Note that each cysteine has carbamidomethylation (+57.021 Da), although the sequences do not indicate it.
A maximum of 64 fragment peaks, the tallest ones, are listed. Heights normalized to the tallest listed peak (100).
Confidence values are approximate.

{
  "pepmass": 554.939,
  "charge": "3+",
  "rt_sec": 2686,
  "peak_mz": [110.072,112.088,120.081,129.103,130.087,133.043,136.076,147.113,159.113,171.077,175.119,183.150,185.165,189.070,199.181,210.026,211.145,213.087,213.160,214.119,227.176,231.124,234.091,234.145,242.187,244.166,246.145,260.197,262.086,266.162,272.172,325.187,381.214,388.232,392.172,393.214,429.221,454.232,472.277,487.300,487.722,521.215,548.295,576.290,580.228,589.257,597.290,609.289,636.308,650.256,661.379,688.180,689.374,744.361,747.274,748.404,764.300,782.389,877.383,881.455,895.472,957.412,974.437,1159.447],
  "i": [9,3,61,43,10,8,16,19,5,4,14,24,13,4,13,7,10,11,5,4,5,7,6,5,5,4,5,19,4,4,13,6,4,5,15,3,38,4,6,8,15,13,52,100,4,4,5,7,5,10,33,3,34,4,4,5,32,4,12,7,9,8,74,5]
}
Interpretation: RTGNFIPLNEEGCR (99%)
Modifications: only the fixed ones
Formula: C69H111N23O23S
Calculated mass: 1661.7944 Da
Share of listed intensity explained: 65%
Backbone bonds with an ion: 9 of 13
Organism: Homo sapiens
Precursor neutral mass: 1661.795 Da
Residues the ladder does not order: R1-N4, G12-C13
Fragment matches:
112.088,imm. R-NH3
120.081,imm. F
133.043,imm. C(cam)
175.119,y1
183.150,IP-CO internal
211.145,IP internal
325.187,PLN internal
392.172,y3
429.221,b4
454.232,PLNE internal
487.722,y8++
521.215,y4
548.295,a5
576.290,b5
609.289,y10-NH3++
650.256,y5
661.379,a6
689.374,b6
747.274,y6-NH3
764.300,y6
877.383,y7
957.412,y8-NH3
974.437,y8

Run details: The biological source of the sample is Homo sapiens. Sample details: material: bladder tissue; method: LC-MS/MS, Q Exactive HF. For digestion, trypsin was used. Fragmentation used: HCD.